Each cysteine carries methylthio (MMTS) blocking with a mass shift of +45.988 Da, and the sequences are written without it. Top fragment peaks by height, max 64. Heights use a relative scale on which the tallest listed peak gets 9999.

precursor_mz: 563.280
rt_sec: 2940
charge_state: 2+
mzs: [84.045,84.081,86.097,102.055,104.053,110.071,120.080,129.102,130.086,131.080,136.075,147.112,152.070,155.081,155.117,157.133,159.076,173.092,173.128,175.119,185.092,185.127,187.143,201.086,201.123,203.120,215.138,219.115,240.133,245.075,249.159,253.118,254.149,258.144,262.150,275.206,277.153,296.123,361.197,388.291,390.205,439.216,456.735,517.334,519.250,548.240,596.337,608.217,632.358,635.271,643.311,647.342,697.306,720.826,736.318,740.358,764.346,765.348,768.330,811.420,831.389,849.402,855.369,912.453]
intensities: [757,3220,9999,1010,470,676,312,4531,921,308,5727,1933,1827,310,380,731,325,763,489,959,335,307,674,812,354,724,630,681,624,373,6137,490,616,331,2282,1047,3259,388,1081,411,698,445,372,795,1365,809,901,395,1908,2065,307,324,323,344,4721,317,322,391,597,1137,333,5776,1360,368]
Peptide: YIITSGNDSR
Conf.: confident, 99%
Modified residues: none
Calculated monoisotopic mass: 1124.5462 Da
Intensity explained: 52%
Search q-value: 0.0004
Taxon: Saccharomyces cerevisiae
Assignments:
* 86.097 = immonium L/I
* 249.159 = a2
* 849.402 = y8
* 136.075 = immonium Y
* 736.318 = y7
* 277.153 = b2
* 262.150 = y2
* 635.271 = y6
* 175.119 = y1
* 548.240 = y5
* 187.143 = int. IT-CO
* 215.138 = int. IT
* 831.389 = y8-H2O

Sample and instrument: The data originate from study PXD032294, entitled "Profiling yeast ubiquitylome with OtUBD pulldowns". Derived from Saccharomyces cerevisiae. Recorded for this sample: material: whole cell lysate, affinity pulldown eluate; medium: YPD; time: mid-exponential phase. Digestion was done with trypsin. The instrument in this experiment was Q Exactive.